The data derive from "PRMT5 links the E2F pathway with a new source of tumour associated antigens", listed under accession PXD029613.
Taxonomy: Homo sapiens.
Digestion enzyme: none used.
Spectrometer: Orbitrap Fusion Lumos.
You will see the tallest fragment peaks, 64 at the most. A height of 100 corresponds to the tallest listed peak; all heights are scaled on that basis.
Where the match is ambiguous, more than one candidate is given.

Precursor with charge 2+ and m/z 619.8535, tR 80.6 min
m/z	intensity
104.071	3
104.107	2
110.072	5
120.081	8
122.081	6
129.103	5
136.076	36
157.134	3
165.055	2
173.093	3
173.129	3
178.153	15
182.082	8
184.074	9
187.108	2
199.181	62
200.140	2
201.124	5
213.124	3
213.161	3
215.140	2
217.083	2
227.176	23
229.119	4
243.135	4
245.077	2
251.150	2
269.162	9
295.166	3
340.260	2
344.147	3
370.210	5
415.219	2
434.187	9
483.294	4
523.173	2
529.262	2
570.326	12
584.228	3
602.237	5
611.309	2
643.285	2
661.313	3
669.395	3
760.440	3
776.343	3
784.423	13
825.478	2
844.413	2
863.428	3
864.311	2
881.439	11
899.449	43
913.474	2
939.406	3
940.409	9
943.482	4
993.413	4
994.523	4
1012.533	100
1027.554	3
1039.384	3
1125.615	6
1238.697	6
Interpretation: LILDDVSLTHL
Estimated confidence: 0.99
Other candidates: none
Modified residues: none
Chemical formula: C56H95N13O18
Calculated mass: 1237.6918 Da
Explained intensity: 63%
Protein: Prohibitin 1 (PHB1, P35232)
Taxon: Homo sapiens
Order taken from the database: D5-V6, H10-L11
What each peak is: 110.072 is immonium H, 173.129 is internal SL-CO, 187.108 is internal VS, 199.181 is a2, 201.124 is internal SL, 215.140 is internal LT, 227.176 is b2, 229.119 is internal LD, 251.150 is y2-H2O, 269.162 is y2, 340.260 is b3, 344.147 is internal LDD, 370.210 is y3, 415.219 is internal DVSL, 483.294 is y4, 570.326 is y5, 784.423 is y7, 881.439 is y8-H2O, 899.449 is y8, 994.523 is y9-H2O, 1012.533 is y9, 1125.615 is y10, 1238.697 is prec